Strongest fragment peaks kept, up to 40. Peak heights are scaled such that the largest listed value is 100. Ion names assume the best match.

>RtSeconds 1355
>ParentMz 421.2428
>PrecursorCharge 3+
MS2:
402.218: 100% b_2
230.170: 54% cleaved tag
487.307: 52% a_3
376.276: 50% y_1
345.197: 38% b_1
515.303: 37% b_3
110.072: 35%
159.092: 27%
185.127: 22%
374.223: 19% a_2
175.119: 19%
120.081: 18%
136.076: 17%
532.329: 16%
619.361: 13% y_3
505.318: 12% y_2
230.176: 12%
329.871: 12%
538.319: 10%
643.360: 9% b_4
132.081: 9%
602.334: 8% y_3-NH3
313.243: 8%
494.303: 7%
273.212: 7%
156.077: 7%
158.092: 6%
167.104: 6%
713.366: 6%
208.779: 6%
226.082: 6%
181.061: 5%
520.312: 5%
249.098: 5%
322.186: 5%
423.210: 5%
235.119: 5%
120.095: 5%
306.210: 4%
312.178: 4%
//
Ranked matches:
- (+229.16)-DGLQNEK(+229.16) 0.99
Modifications: a TMT 6/10/11-plex tag on the N-terminus and a TMT 6/10/11-plex tag on K7 | Formula: C48[13C]8H94N12[15N]2O18 | Theoretical neutral mass: 1260.7080 Da | Backbone bonds with an ion: 6 of 6 | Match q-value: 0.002 | Precursor neutral mass: 1260.707 Da

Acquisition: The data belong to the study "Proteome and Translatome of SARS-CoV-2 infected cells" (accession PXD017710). In terms of species, the sample is from Homo sapiens. For digestion, trypsin was used. Spectra were acquired by HCD fragmentation; the instrument was Q Exactive HF.